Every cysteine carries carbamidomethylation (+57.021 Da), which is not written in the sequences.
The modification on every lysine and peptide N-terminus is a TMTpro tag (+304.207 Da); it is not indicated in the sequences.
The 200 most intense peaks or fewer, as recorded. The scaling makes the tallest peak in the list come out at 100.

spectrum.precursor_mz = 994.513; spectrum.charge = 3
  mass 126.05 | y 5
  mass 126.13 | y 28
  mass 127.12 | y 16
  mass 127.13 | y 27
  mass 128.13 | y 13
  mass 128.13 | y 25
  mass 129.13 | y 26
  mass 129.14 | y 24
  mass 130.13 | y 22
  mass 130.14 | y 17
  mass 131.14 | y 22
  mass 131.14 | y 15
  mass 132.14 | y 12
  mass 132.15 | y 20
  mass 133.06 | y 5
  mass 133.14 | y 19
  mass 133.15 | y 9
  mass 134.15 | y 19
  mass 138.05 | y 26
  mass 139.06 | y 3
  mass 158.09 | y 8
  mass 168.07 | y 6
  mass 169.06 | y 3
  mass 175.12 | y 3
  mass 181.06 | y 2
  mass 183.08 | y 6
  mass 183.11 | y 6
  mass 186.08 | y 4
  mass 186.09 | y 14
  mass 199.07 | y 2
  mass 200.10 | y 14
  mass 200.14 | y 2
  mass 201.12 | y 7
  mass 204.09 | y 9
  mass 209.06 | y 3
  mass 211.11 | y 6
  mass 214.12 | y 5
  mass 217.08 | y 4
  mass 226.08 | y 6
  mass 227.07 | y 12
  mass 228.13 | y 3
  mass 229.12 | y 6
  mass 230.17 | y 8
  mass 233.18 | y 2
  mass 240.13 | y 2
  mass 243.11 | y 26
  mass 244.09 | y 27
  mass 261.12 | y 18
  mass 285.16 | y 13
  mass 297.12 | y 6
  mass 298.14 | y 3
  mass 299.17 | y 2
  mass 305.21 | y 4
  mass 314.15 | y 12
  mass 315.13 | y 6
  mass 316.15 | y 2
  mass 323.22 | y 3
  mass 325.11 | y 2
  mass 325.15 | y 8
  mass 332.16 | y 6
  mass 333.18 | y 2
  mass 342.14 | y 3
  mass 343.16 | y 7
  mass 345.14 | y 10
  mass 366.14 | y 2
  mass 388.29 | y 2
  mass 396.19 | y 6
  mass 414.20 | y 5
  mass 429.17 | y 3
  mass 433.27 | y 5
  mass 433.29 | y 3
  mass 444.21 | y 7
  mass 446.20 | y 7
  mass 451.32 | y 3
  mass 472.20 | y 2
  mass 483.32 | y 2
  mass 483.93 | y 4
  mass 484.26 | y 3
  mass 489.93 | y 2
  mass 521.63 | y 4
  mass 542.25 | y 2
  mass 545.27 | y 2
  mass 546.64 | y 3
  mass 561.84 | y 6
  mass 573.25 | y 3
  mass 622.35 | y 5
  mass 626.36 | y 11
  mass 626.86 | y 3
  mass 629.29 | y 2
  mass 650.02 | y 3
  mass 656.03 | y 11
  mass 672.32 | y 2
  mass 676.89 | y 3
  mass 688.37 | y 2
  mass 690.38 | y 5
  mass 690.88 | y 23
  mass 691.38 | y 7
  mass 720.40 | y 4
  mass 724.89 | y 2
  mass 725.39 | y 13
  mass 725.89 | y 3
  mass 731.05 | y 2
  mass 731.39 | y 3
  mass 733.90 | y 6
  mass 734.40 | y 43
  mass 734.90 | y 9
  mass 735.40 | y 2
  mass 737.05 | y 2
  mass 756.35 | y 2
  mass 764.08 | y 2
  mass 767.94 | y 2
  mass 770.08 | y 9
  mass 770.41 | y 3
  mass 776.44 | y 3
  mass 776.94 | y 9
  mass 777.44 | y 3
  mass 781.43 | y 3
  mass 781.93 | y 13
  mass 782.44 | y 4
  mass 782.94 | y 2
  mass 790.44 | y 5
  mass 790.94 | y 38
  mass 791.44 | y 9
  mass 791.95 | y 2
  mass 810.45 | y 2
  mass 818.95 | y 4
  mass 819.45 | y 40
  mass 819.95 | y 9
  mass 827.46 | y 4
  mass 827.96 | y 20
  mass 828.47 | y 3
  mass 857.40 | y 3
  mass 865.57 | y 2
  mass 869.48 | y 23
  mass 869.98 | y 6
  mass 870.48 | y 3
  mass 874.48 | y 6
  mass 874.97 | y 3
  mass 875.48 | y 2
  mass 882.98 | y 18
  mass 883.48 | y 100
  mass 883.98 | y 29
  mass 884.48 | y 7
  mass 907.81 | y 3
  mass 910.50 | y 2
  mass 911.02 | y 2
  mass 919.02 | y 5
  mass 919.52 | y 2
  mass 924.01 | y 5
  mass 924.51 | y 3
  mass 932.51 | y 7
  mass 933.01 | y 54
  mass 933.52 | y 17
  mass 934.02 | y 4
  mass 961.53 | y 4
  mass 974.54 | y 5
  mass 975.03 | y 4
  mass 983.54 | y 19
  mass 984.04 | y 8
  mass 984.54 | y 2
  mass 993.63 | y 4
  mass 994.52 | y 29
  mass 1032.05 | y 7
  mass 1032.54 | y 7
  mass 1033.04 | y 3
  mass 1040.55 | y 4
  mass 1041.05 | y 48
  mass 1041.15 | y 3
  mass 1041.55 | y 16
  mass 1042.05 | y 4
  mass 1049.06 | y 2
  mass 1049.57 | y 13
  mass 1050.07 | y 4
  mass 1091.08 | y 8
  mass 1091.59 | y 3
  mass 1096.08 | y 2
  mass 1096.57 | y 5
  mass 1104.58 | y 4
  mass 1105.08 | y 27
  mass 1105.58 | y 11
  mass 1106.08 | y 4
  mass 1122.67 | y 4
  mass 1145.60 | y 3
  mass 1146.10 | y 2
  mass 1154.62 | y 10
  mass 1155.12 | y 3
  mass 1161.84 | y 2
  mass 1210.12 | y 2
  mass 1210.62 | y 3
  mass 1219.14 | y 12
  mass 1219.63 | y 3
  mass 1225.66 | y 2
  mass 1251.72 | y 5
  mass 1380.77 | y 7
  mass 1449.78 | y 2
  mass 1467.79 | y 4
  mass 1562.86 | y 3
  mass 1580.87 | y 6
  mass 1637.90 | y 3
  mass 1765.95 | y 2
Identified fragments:
261.12 y2
332.16 y3
446.20 y4
545.27 y5
433.27 b1
865.57 b2
433.29 b2++
1122.67 b4
561.84 b4++
1251.72 b5
626.36 b5++
1380.77 b6
690.88 b6++
1467.79 b7
734.40 b7++
1580.87 b8
790.94 b8++
1637.90 b9
819.45 b9++
1765.95 b10
883.48 b10++
933.01 b11++
983.54 b12++
1041.05 b13++
1105.08 b14++
1154.62 b15++
1219.14 b16++
243.11 y2-H2O
244.09 y2-NH3
314.15 y3-H2O
315.13 y3-NH3
429.17 y4-NH3
756.35 y7-NH3
1449.78 b7-H2O
725.39 b7-H2O++
1562.86 b8-H2O
781.93 b8-H2O++
810.45 b9-H2O++
874.48 b10-H2O++
924.01 b11-H2O++
974.54 b12-H2O++
1032.05 b13-H2O++
1096.08 b14-H2O++
1096.57 b14-NH3++
1145.60 b15-H2O++
1210.12 b16-H2O++
158.09 int. GQ-CO
183.11 int. SL-H2O
186.09 int. GQ
199.07 int. ES-H2O
200.10 int. AQ
200.14 int. QV-CO
201.12 int. SL
211.11 int. VE-H2O
214.12 int. VN
217.08 int. ES
228.13 int. QV
229.12 int. VE
285.16 int. GQV
298.14 int. VTD-H2O
299.17 int. LGQ
316.15 int. VTD
343.16 int. DQV
345.14 int. TDQ
414.20 int. EVNA
444.21 int. QVTD
472.20 int. DQVE
305.21 intact tag
126.13 reporter ion
127.12 reporter ion
127.13 reporter ion
128.13 reporter ion
128.13 reporter ion
129.13 reporter ion
129.14 reporter ion
130.13 reporter ion
130.14 reporter ion
131.14 reporter ion
131.14 reporter ion
132.14 reporter ion
132.15 reporter ion
133.14 reporter ion
133.15 reporter ion
134.15 reporter ion
626.86 b5++ isotope
691.38 b6++ isotope
725.89 b7-H2O++ isotope
734.90 b7++ isotope
735.40 b7++ 2nd isotope
782.44 b8-H2O++ isotope
782.94 b8-H2O++ 2nd isotope
791.44 b8++ isotope
791.95 b8++ 2nd isotope
819.95 b9++ isotope
874.97 b10-H2O++ isotope
875.48 b10-H2O++ 2nd isotope
883.98 b10++ isotope
884.48 b10++ 2nd isotope
924.51 b11-H2O++ isotope
933.52 b11++ isotope
934.02 b11++ 2nd isotope
975.03 b12-H2O++ isotope
984.04 b12++ isotope
984.54 b12++ 2nd isotope
1032.54 b13-H2O++ isotope
1033.04 b13-H2O++ 2nd isotope
1041.55 b13++ isotope
1042.05 b13++ 2nd isotope
1105.58 b14++ isotope
1106.08 b14++ 2nd isotope
1146.10 b15-H2O++ isotope
1155.12 b15++ isotope
1210.62 b16-H2O++ isotope
1219.63 b16++ isotope
Peptide candidates:
1) QKQEEESLGQVTDQVEVNAQN (very high, 99%)
Modified residues: only the fixed ones
Elemental formula: C112[13C]14H207N31[15N]4O47
Calculated mass: 2980.5235 Da
Share of listed intensity explained: 74%
Bond coverage: 18 of 20
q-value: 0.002
Measured neutral mass: 2980.517 Da
Peptide ends: one end was not made by the enzyme

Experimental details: In terms of species, the sample is from Homo sapiens. The digesting enzyme was trypsin. Fragmentation was carried out by HCD, with Orbitrap Exploris 480 as the instrument.